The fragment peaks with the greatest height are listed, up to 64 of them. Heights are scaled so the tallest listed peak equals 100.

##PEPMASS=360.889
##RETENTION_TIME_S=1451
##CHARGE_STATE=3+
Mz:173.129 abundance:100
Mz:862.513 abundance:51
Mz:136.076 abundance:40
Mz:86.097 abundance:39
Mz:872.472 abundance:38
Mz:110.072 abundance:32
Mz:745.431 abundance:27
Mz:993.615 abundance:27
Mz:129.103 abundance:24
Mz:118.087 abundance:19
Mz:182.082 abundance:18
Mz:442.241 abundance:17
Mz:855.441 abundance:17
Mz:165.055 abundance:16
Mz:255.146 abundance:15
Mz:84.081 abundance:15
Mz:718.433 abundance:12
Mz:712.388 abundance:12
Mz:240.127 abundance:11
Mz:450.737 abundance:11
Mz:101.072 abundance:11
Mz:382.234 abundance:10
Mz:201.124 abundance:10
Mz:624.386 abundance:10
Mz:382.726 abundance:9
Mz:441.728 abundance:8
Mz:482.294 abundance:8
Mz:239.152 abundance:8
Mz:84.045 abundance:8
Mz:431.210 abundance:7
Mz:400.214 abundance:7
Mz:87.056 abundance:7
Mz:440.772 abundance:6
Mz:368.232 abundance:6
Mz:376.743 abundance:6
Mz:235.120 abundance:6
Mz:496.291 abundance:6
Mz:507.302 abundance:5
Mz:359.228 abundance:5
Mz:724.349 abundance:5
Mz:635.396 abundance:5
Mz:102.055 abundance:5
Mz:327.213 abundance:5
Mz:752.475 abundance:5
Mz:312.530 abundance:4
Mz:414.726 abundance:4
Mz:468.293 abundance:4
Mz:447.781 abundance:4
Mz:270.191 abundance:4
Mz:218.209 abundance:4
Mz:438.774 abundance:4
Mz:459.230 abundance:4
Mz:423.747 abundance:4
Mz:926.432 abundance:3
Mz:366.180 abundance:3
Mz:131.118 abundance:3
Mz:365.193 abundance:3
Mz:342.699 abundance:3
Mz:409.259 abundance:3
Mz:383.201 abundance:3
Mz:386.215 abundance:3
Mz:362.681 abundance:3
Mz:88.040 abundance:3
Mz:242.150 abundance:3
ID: SLQKKLQHV
Estimated confidence: 99%
Close rivals: none
Modifications: none
Formula: C48H85N15O13
Explained intensity: 43%
Bonds covered: 8 of 8
Observed mass: 1079.645 Da
Marked peaks: 84.045: imm. Q-NH3, 84.081: imm. K-NH3, 86.097: imm. L/I, 101.072: imm. Q, 110.072: imm. H, 118.087: y1, 173.129: a2, 201.124: b2, 255.146: y2, 365.193: y3-H2O, 366.180: y3-NH3, 368.232: y6-NH3(2+), 376.743: y6(2+), 383.201: y3, 440.772: y7(2+), 482.294: b8(2+), 496.291: y4, 507.302: internal KLQH, 624.386: y5, 752.475: y6, 993.615: y8

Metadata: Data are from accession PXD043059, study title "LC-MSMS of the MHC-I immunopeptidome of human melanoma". The sample material stems from Homo sapiens. Sample conditions: extract: MHC class I immunoprecipitated peptides. The experiment did not involve protease digestion of the sample. Note that the instrument was orbitrap.